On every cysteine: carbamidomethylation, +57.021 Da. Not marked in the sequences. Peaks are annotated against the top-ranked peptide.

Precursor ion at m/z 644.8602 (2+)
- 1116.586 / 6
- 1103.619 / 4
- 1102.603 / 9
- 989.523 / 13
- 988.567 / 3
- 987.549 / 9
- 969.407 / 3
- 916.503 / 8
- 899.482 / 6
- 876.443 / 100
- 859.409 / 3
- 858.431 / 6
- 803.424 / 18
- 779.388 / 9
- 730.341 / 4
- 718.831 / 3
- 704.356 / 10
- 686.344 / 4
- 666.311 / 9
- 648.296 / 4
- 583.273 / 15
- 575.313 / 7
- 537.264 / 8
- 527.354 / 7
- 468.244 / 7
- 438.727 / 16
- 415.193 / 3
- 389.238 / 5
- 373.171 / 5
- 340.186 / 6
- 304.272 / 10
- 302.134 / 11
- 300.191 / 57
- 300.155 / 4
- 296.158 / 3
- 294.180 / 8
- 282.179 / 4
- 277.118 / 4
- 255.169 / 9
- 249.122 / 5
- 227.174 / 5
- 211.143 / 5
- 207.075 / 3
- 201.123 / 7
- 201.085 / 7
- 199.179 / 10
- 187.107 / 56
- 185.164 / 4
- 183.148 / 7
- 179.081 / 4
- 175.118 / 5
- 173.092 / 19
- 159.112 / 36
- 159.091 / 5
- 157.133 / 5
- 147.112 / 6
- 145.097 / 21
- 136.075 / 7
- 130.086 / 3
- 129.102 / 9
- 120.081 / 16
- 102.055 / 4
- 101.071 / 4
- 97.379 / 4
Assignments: 147.11 [y1 +K] | 294.18 [y2 +F] | 537.26 [y4 +QD] | 666.31 [y5 +E] | 779.39 [y6 +L] | 876.44 [y7 +P] | 438.73 [y7++] | 989.52 [y8 +L] | 1102.60 [y9 +L] | 187.11 [b2 +SV] | 300.19 [b3 +L] | 129.10 [y1-H2O] | 130.09 [y1-NH3] | 648.30 [y5-H2O] | 858.43 [y7-H2O] | 282.18 [b3-H2O] | 159.11 [a2] | 183.15 [int LP-CO] | 199.18 [int LL-CO] | 211.14 [int LP] | 227.17 [int LL] | 340.19 [int PLE] | 468.24 [int PLEQ] | 583.27 [int PLEQD] | 730.34 [int PLEQDF] | 101.07 [imm Q] | 102.06 [imm E] | 120.08 [imm F]
Interpretation: SVLLPLEQDFK (0.99)
Molecular formula: C60H97N13O18; Calculated mass: 1287.7075 Da; Share of listed intensity explained: 64%; Cleavages seen: 8 of 10; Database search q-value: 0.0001; Source protein: Sarcalumenin/eps15 family protein (TGGT1_231210, S7V2M1); Residues: 34-44; Protein's organism: Toxoplasma gondii
Probably co-isolated: TAEAIVEWIEK, charge 2, m/z 644.84; its peaks: 173.09 [b2] | 302.13 [b3] | 373.17 [b4] | 389.24 [y3] | 575.31 [y4] | 704.36 [y5] | 803.42 [y6] | 987.55 [y8] | 1116.59 [y9]

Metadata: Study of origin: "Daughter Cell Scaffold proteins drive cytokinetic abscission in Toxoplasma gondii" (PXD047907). The sample originates from Toxoplasma gondii GT1. Sample details: material: tachyzoites. Digestion of the proteins employed trypsin. The mass spectrometer used for acquisition was Q Exactive.